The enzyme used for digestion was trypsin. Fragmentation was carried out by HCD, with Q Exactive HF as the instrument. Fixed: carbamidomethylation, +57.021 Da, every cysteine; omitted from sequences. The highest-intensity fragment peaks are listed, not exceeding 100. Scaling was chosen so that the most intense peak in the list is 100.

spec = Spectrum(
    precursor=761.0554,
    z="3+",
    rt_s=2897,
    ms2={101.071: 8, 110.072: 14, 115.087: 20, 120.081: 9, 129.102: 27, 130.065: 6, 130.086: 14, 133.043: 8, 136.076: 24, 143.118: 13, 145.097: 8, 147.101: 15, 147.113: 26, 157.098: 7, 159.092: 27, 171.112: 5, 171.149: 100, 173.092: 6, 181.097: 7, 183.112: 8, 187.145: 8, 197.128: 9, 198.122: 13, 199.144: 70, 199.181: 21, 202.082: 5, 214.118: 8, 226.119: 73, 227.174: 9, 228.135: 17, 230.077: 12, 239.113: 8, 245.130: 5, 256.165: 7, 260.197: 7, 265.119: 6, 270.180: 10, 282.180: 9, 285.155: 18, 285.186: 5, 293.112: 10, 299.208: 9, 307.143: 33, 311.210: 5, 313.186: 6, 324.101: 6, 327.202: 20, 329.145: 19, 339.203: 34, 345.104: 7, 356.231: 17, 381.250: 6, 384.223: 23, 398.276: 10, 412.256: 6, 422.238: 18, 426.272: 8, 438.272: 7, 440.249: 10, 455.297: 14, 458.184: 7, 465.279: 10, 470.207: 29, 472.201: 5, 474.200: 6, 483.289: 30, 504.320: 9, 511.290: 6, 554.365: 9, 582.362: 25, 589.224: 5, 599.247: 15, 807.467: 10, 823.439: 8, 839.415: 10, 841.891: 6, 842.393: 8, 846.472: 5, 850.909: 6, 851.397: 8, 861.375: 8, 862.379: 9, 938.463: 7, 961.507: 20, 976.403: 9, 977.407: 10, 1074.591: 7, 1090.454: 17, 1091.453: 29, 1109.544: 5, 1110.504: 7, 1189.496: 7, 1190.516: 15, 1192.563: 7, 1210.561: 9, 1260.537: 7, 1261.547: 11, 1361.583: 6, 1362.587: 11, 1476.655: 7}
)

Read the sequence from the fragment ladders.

The precursor has m/z 761.0554 and charge 3+, which gives a neutral mass of 2280.144 Da.

y series from the C-terminal end, starting value H2O + H+ (19.018):
y1 147.113: +128.095 = K
y2 307.143: +160.030 = C(+57.02)
y3 470.207: +163.064 = Y
y4 599.247: +129.040 = E
y6 861.375: +262.128 = a gap, perhaps V + Y
y7 976.403: +115.028 = D
y8 1090.454: +114.051 = N
The gap from the last y ion to the whole peptide (MH+) is 1190.70, which corresponds to a stretch that the mass alone does not identify

b fragments, read from the N-terminus, starting with one proton (1.007):
b2 199.144: +198.137 = possibly V + V
b3 270.180: +71.036 = A
b4 327.202: +57.022 = G
b5 426.272: +99.070 = V
b6 483.289: +57.017 = G
b7 582.362: +99.073 = V
b9 807.467: +225.105 = a gap, perhaps P + Q

From b 807.467, y 1090.454 and the neutral mass: 384.24 = a stretch that the mass alone does not identify

Together the steps give {198.137}AGVGV{225.105}{384.24}ND{262.128}EYCK, with each open stretch written as its mass.

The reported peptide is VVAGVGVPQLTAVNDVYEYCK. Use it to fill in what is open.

- VV: calculated 198.137, observed 198.137
- PQ: calculated 225.111, observed 225.105
- LTAV: calculated 384.237, observed 384.24
- VY: calculated 262.132, observed 262.128
Its calculated mass is 2280.146 Da, and the precursor gives 2280.144.

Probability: 99%
Fragment matches: y1 (147.11), y2 (307.14), y3 (470.21), y4 (599.25), y6 (861.38), y7 (976.40), y8 (1090.45), y9 (1189.50), y10 (1260.54), y11 (1361.58), b2 (199.14), b3 (270.18), b4 (327.20), b5 (426.27), b6 (483.29), b7 (582.36), b9 (807.47), y1-18 (129.10), y1-17 (130.09), y14-17^2+ (841.89), b6-18 (465.28), a2 (171.15), a4 (299.21), a5 (398.28), a6 (455.30), a7 (554.37), int(GVG) (214.12), int(VAG) (228.14), int(VGV) (256.17), int(AVN) (285.16), int(GVGV) (313.19), int(VND) (329.15), int(PQL) (339.20), int(VPQL) (438.27), int(PQLT) (440.25), imm. Q (101.07), imm. C(cam) (133.04), imm. Y (136.08), y14-17^2+ isotope (842.39), y6 isotope (862.38), y7 isotope (977.41), y10 isotope (1261.55)